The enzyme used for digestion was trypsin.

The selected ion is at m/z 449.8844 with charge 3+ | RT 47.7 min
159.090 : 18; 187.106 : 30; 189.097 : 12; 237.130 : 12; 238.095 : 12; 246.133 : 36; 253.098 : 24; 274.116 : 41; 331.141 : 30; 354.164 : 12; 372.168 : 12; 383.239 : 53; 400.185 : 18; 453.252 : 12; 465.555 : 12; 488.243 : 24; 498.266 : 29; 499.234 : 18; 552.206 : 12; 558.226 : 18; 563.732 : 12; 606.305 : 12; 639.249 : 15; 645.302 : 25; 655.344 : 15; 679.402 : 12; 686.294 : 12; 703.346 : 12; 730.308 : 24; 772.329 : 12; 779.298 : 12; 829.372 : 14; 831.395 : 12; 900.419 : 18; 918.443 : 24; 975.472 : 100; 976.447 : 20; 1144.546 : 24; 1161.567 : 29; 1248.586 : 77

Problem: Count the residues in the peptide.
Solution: 11 residues.

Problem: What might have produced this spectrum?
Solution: VSWGSWFDHVK
Assignment confidence: firm, 99%

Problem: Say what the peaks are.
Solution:
159.090	immonium W
187.106	b2+
237.130	internal HV
253.098	internal DH
274.116	internal SW
331.141	internal SWG
383.239	y3+
488.243	y8++
498.266	y4+
499.234	b5-H2O+
703.346	b6+
831.395	y6+
900.419	y7-H2O+
918.443	y7+
975.472	y8+
1144.546	y9-NH3+
1161.567	y9+
1248.586	y10+

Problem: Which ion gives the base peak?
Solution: Ion: y8+. m/z: 975.472. Corresponds to the last 8 residues (GSWFDHVK), charge 1+.

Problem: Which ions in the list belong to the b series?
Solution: b2 and b6.

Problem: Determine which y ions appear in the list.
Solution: y3, y4, y6, y7, y8, y9 and y10.

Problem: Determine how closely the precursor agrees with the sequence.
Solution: -7.0 ppm, based on a calculated m/z of 449.8875.